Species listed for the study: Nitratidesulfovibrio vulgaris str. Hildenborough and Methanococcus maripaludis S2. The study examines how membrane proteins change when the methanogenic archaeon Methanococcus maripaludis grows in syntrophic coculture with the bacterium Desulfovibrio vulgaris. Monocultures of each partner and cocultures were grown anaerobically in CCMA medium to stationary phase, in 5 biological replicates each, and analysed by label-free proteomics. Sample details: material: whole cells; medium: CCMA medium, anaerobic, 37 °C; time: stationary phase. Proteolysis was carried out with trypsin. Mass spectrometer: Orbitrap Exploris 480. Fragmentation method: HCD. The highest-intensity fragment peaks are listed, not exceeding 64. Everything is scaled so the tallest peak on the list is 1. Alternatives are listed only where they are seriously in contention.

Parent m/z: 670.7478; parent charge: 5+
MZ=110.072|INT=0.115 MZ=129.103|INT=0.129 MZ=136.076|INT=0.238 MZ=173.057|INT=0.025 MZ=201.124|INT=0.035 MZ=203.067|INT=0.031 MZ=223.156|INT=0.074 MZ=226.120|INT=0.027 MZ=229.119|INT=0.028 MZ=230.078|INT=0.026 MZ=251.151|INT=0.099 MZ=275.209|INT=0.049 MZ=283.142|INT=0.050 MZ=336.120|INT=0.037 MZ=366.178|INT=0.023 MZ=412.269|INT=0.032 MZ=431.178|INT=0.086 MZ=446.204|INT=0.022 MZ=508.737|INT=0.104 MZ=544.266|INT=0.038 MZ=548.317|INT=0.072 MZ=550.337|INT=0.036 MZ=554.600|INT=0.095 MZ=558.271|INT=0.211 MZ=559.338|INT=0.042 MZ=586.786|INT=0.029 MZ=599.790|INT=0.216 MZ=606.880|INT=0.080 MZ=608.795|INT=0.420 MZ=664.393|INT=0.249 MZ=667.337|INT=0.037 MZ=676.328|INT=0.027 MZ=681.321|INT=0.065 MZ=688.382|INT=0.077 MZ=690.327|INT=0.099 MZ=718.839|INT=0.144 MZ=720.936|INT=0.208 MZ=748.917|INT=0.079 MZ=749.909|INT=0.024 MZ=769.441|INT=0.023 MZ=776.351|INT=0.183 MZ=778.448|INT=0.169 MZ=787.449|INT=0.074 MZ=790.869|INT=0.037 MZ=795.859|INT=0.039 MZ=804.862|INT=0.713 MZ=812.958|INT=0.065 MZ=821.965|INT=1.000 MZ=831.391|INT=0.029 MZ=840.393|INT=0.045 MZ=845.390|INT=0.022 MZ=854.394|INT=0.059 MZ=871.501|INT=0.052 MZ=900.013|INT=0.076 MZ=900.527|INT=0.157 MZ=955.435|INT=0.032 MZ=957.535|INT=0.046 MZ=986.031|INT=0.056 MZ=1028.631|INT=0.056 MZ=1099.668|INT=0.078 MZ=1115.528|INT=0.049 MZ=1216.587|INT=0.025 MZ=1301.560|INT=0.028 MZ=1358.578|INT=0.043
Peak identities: 275.209 is y2 +KK, 412.269 is y3 +H, 559.338 is y4 +F, 688.382 is y5 +E, 787.449 is y6 +V, 900.527 is y7 +L, 1028.631 is y8 +K, 1099.668 is y9 +A, 550.337 is y9++, 606.880 is y10++ +I, 664.393 is y11++ +D, 720.936 is y12++ +I, 778.448 is y13++ +D, 821.965 is y14++ +S, 548.317 is y14+++, 871.501 is y15++ +V, 900.013 is y16++ +G, 986.031 is y18++ +GD, 251.151 is b2 +HI, 366.178 is b3 +D, 508.737 is b8++, 1115.528 is b9 +V, 558.271 is b9++, 1216.587 is b10 +T, 608.795 is b10++, 690.327 is b11++ +Y, 718.839 is b12++ +G, 776.351 is b13++ +D, 804.862 is b14++ +G, 854.394 is b15++ +V, 955.435 is b17++ +SD, 129.103 is y1-H2O, 769.441 is y6-H2O, 812.958 is y14-H2O++, 599.790 is b10-H2O++, 681.321 is b11-H2O++, 795.859 is b14-H2O++, 845.390 is b15-H2O++, 223.156 is a2, 667.337 is prec-NH3^5, 173.057 is int(GD), 201.124 is int(VT), 203.067 is int(SD), 229.119 is int(ID), 230.078 is int(GDG), 336.120 is int(YGD), 431.178 is int(SDID), 110.072 is H immonium, 136.076 is Y immonium
Matches:
* HIDTDRFMVTYGDGVSDIDIAKLVEFHKK - very strong
Molecular formula: C150H233N39O46S | Theoretical neutral mass: 3348.6813 Da | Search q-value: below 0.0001 | Protein match: Glucose-1-phosphate cytidylyl-transferase (DVU_0072, Q72FZ1) | Protein positions: 117-145 | Precursor neutral mass: 3348.703 Da | Residues whose order the peaks leave open: H1-I2, T4-M8